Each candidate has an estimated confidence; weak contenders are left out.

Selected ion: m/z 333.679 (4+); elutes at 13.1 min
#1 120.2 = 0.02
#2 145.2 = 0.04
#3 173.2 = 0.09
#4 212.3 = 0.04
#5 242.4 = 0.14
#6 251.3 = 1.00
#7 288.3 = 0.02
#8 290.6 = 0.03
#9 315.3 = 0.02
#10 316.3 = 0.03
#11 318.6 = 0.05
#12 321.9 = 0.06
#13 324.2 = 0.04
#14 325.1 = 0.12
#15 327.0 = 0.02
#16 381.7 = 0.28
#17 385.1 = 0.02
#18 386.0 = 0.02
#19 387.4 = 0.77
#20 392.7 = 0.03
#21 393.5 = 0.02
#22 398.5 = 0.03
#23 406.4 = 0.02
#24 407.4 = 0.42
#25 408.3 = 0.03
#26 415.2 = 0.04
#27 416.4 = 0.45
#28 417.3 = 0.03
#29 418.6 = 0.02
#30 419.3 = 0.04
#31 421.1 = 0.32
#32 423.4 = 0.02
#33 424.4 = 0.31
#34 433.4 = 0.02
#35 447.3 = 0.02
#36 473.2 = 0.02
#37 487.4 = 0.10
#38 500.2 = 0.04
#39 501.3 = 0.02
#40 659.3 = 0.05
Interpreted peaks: 251.3 -> y4(2+); 423.4 -> y7(2+) +TKD; 387.4 -> y10(3+) +WGA; 421.1 -> y11(3+) +T; 173.2 -> b2 +AT; 407.4 -> b8-H2O(2+); 145.2 -> a2; 416.4 -> b4 or b8(2+); 487.4 -> b5 or y9(2+)
Assignment: ATWGATKDPEKK - firm
Molecular formula: C59H94N16O19
Theoretical neutral mass: 1330.6881 Da
Share of listed intensity explained: 66%
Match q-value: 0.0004
Observed mass: 1330.687 Da

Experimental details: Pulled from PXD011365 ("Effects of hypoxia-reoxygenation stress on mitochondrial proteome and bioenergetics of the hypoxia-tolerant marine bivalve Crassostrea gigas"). The specimen is from Magallana gigas. Conditions of this sample: material: gill mitochondria; extract: phosphoprotein-enriched mitochondrial proteins. The peptides result from digestion with trypsin. Frag. method: CID. Expect fragment mass errors of up to 0.5 m/z.